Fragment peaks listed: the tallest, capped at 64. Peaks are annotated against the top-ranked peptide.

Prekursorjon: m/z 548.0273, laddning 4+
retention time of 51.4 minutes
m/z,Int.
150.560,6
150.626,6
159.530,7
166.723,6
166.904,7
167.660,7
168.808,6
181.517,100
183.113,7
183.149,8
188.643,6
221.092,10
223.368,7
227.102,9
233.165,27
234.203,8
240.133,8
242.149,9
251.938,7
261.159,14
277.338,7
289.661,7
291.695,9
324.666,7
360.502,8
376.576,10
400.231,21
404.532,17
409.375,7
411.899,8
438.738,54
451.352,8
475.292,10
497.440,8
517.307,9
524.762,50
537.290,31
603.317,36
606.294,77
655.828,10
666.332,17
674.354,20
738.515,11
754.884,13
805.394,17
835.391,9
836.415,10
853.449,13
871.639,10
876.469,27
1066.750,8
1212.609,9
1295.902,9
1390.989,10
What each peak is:
400.23	y3 +PQR
537.29	y4 +H
666.33	y5 +E
876.47	y7 +PL
438.74	y7²⁺
524.76	y9²⁺ +GD
606.29	y10²⁺ +Y
404.53	y10³⁺
655.83	y11²⁺ +V
261.16	b2 +FL
475.29	b4 +IT
324.67	y5-H2O²⁺
233.17	a2
221.09	int YG
Putative peptide: FLITSTSEVYGDPLEHPQR (0.99)
Mods: none
Chemical formula: C98H149N25O32
Bonds covered: 9 of 18
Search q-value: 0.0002
Taxon: Chlamydomonas reinhardtii

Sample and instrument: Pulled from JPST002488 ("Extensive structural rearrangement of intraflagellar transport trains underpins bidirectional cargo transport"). Source species: Chlamydomonas reinhardtii. Recorded for this sample: strain: CC-4422 (dhc1b-3, mt+); genotype: dhc1b-3 temperature-sensitive dynein-2 heavy chain mutant; material: cilia; treatment: 34 °C for 10 hours, in situ DSSO cross-linking; medium: Tris-acetate-phosphate (TAP); extract: DSSO cross-linked peptides, size exclusion chromatography fraction; fraction: SEC C4. Proteins were digested with trypsin. The peptides were measured on Orbitrap Eclipse.